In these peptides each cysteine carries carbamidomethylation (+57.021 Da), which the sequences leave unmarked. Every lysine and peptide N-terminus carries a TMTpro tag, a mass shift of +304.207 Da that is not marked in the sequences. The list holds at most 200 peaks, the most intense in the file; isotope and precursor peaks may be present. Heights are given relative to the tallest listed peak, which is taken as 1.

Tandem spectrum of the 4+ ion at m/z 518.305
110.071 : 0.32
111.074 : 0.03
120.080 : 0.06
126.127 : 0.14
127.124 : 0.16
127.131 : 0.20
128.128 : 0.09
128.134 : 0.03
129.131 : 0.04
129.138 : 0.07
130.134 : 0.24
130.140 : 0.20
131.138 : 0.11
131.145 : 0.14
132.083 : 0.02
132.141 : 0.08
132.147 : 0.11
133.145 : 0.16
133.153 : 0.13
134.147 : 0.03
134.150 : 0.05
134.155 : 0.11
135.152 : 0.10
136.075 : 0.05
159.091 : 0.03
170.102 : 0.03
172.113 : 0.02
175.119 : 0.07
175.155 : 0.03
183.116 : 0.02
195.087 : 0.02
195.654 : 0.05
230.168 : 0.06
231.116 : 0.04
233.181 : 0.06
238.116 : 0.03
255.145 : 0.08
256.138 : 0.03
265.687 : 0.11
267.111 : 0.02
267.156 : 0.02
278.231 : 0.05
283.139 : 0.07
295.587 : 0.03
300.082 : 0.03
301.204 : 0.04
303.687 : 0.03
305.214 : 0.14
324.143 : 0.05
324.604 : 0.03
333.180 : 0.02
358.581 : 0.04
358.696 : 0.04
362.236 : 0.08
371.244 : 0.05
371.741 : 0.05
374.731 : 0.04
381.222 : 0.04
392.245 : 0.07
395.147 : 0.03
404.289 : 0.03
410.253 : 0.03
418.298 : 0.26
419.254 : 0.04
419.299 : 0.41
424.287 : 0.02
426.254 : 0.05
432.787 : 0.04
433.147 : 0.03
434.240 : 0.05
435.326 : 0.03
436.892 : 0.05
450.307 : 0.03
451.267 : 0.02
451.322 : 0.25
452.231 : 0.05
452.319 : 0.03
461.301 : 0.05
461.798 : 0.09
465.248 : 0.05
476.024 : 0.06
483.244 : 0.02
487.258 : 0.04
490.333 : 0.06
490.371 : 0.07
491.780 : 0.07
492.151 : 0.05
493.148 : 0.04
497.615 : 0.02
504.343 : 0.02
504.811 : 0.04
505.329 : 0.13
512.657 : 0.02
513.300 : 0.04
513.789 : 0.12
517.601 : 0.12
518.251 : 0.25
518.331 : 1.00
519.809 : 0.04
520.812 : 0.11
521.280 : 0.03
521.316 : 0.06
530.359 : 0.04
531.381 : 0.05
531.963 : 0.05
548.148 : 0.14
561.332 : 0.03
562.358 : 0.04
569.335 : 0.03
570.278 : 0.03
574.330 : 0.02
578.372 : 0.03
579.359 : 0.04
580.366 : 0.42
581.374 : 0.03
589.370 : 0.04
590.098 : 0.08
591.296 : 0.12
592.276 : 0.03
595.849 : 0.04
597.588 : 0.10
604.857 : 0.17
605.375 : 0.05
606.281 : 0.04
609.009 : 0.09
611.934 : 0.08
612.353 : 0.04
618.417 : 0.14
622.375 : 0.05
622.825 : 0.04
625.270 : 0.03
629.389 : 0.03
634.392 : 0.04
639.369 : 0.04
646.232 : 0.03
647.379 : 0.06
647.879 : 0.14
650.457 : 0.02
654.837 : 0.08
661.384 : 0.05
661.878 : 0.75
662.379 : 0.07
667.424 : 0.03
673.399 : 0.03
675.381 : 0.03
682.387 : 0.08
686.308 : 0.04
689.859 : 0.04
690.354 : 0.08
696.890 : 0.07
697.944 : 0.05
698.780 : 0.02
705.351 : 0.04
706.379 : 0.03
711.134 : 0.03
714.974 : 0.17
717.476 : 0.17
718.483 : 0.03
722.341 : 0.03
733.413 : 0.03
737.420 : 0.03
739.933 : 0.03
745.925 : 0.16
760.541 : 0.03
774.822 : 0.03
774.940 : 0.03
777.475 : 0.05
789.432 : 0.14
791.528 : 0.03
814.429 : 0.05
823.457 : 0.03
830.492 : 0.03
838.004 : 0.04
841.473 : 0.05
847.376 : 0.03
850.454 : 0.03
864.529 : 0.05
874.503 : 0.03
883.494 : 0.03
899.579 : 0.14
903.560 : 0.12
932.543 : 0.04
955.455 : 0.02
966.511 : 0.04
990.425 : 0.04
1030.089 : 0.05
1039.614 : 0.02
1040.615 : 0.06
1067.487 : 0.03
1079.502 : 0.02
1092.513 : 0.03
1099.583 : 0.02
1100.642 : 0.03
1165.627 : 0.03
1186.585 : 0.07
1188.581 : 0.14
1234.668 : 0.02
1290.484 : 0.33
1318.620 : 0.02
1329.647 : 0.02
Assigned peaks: y(1) = 451.322, y(2) = 580.366, y(4)^2+ = 374.731, b(1) = 392.245, b(2) = 505.329, b(3) = 618.417, b(4) = 717.476, b(5) = 903.560, b(6) = 1040.615, b(6)^2+ = 520.812, b(7)^2+ = 569.335, b(8)^2+ = 604.857, b(9)^2+ = 661.878, b(11)^2+ = 745.925, y(2)-18 = 562.358, b(8)-18^2+ = 595.849, b(11)-17^2+ = 737.420, int(PAN) = 283.139, imm H = 110.071, imm W = 159.091, whole tag = 305.214, reporter = 126.127, reporter = 127.124, reporter = 127.131, reporter = 128.128, reporter = 128.134, reporter = 129.131, reporter = 129.138, reporter = 130.134, reporter = 130.140, reporter = 131.138, reporter = 131.145, reporter = 132.141, reporter = 132.147, reporter = 133.145, reporter = 133.153, reporter = 134.147, reporter = 134.150, reporter = 134.155, reporter = 135.152, imm H iso1 = 111.074, b(6)^2+ iso1 = 521.316, y(2) iso1 = 581.374, b(9)^2+ iso1 = 662.379, b(4) iso1 = 718.483
Top candidate: SLIVWHPANPAEK
Reliability: almost certain, 99%
Runners-up: none close
PTMs: only the fixed ones; Share of listed intensity explained: 38%; Bond coverage: 11 of 12; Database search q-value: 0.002; Protein: Microtubule-associated protein 1B (MAP1B, P46821); Protein positions: 471-483; Measured neutral mass: 2069.191 Da; Peptide ends: one end was not made by the enzyme; Stretches of unproven order: P10-A11

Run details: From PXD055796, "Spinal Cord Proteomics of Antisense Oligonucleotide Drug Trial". The sample is from Homo sapiens. Sample details: run type: fraction series; material: spinal cord tissue; extract: high-pH reversed-phase peptide fraction; fraction: 23. The proteins underwent trypsin digestion. Tandem mass spectra were obtained on Orbitrap Astral by means of HCD fragmentation.